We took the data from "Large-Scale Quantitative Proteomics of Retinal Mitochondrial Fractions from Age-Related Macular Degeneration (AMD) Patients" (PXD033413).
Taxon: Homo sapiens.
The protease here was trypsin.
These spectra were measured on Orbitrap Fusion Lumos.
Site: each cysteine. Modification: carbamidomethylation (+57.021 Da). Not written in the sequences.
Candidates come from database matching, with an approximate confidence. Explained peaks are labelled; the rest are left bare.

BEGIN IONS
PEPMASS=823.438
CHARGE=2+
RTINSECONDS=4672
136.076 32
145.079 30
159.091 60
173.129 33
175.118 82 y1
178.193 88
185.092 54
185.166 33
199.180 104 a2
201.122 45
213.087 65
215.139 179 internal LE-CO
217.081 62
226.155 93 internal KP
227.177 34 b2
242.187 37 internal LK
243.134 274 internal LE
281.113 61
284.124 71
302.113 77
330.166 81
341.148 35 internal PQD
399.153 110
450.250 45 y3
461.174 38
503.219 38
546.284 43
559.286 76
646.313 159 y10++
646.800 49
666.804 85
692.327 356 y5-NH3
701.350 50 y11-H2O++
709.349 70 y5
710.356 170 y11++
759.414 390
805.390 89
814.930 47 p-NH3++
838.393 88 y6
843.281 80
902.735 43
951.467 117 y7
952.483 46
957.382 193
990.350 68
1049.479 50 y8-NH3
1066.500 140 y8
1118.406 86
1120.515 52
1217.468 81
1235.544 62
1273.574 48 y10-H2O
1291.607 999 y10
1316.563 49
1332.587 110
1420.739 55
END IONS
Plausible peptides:
  LLKPQDLEMQFQR - 0.99
Modifications: none
Formula: C73H120N20O21S
Calculated mass: 1644.8658 Da
Intensity explained: 55%
Cleavages seen: 8 of 12
Protein match: Carnitine O-palmitoyltransferase 1, muscle isoform (CPT1B, Q92523)
Organism: Homo sapiens
Measured neutral mass: 1644.861 Da